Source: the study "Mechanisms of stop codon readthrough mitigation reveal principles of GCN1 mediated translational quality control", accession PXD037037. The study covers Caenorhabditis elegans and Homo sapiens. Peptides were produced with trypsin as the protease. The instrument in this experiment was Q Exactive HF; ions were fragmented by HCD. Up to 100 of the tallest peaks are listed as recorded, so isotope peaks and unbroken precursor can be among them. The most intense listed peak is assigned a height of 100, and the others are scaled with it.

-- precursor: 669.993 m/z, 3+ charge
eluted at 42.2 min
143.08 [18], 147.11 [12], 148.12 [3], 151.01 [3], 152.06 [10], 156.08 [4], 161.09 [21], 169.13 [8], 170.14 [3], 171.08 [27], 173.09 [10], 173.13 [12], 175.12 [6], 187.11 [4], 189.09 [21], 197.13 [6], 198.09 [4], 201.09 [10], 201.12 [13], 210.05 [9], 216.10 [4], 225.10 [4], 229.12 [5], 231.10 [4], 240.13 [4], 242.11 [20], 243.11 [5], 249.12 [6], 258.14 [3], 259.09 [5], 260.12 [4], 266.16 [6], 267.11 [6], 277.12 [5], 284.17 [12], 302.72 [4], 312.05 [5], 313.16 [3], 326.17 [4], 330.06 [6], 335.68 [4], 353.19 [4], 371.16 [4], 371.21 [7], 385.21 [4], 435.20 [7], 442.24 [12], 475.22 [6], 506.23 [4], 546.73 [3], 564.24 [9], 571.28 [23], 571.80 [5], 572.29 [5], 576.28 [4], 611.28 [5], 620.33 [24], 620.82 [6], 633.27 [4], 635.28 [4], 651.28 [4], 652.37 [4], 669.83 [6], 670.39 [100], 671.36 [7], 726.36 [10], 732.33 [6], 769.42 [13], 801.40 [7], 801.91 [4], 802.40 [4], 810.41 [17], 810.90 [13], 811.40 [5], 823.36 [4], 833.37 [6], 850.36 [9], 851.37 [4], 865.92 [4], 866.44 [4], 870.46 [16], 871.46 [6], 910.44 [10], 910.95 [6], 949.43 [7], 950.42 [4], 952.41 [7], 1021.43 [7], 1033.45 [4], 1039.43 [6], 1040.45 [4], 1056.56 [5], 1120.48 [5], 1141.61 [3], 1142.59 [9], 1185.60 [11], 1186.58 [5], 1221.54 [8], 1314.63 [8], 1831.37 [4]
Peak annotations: 147.11 = y1, 284.17 = y2, 371.21 = y3, 442.24 = y4, 571.28 = y5, 335.68 = y6 2+, 769.42 = y7, 385.21 = y7 2+, 870.46 = y8, 1056.56 = y10, 1185.60 = y11, 1314.63 = y12, 726.36 = y13 2+, 810.41 = y15 2+, 910.44 = y17 2+, 189.09 = b2, 260.12 = b3, 823.36 = b8, 952.41 = b9, 1039.43 = b10, 266.16 = y2-H2O, 353.19 = y3-H2O, 801.40 = y15-H2O 2+, 865.92 = y16-H2O 2+, 171.08 = b2-H2O, 242.11 = b3-H2O, 371.16 = b4-H2O, 1021.43 = b10-H2O, 1120.48 = b11-H2O, 1221.54 = b12-H2O, 611.28 = b12-H2O 2+, 161.09 = a2, 173.09 = TA internal, 173.13 = VT-CO internal, 187.11 = SV internal, 201.09 = AE internal, 201.12 = VT internal, 225.10 = SH internal, 229.12 = VE internal, 231.10 = EE-CO internal, 259.09 = EE internal, 267.11 = HE internal, 435.20 = EPAH internal, 564.24 = PAHEE internal, 651.28 = PAHEES internal, 148.12 = y1 M+1, 572.29 = y5 M+1, 801.91 = y15-H2O 2+ M+1, 810.90 = y15 2+ M+1, 811.40 = y15 2+ M+2, 871.46 = y8 M+1
Leading candidate: STAEPAHEESVTVVEASHK
ID confidence: almost certain, 99%
Calculated mass: 2006.9545 Da
Bond coverage: 16 of 18
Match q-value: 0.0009
Taxon: Caenorhabditis elegans
Precursor neutral mass: 2006.957 Da
Specificity: one end was not made by the enzyme